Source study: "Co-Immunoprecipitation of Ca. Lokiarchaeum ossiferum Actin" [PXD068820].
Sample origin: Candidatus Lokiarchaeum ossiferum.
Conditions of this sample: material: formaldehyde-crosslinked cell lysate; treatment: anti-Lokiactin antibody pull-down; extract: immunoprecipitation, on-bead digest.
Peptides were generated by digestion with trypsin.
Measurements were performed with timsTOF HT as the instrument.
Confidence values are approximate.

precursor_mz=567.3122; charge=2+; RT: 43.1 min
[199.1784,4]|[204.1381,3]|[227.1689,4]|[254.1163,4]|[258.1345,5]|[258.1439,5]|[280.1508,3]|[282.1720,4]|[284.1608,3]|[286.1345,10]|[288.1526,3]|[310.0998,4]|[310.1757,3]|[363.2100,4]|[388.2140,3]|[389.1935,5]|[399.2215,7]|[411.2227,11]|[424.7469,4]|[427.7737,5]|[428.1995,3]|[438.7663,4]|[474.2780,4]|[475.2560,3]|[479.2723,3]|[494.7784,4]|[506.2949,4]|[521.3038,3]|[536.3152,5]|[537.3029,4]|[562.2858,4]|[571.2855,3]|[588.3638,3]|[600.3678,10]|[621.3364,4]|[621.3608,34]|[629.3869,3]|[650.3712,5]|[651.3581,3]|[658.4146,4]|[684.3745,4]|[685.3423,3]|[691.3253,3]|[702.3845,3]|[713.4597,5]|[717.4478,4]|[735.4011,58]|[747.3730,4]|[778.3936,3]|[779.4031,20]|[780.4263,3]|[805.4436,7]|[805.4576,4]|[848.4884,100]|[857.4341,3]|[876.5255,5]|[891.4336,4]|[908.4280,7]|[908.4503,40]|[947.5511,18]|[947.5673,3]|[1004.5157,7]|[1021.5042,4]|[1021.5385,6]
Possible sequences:
1. DAVLNPLTYK (99%)
Mods: none
Bonds covered: 6 of 9
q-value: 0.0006
Source protein: Helicase ATP-binding domain-containing protein (NEF87_001046, A0ABY6HQD2)
Residues the ladder does not order: D1-A2, P6-L7, Y9-K10
Fragment matches:
[199.1784,4] <?>|[204.1381,3] <?>|[227.1689,4] <?>|[254.1163,4] <?>|[258.1345,5] <?>|[258.1439,5] <a(3)>|[280.1508,3] <?>|[282.1720,4] <?>|[284.1608,3] <?>|[286.1345,10] <b(3)>|[288.1526,3] <?>|[310.0998,4] <?>|[310.1757,3] <y(2)>|[363.2100,4] <?>|[388.2140,3] <?>|[389.1935,5] <?>|[399.2215,7] <b(4)>|[411.2227,11] <y(3)>|[424.7469,4] <y(7)++>|[427.7737,5] <?>|[428.1995,3] <?>|[438.7663,4] <?>|[474.2780,4] <y(8)++>|[475.2560,3] <internal-PLTY>|[479.2723,3] <?>|[494.7784,4] <?>|[506.2949,4] <y(4)-H2O>|[521.3038,3] <?>|[536.3152,5] <?>|[537.3029,4] <?>|[562.2858,4] <?>|[571.2855,3] <?>|[588.3638,3] <?>|[600.3678,10] <?>|[621.3364,4] <?>|[621.3608,34] <y(5)>|[629.3869,3] <?>|[650.3712,5] <?>|[651.3581,3] <?>|[658.4146,4] <?>|[684.3745,4] <?>|[685.3423,3] <?>|[691.3253,3] <?>|[702.3845,3] <?>|[713.4597,5] <?>|[717.4478,4] <?>|[735.4011,58] <y(6)>|[747.3730,4] <?>|[778.3936,3] <?>|[779.4031,20] <?>|[780.4263,3] <?>|[805.4436,7] <?>|[805.4576,4] <?>|[848.4884,100] <y(7)>|[857.4341,3] <?>|[876.5255,5] <?>|[891.4336,4] <?>|[908.4280,7] <?>|[908.4503,40] <?>|[947.5511,18] <y(8)>|[947.5673,3] <?>|[1004.5157,7] <?>|[1021.5042,4] <?>|[1021.5385,6] <?>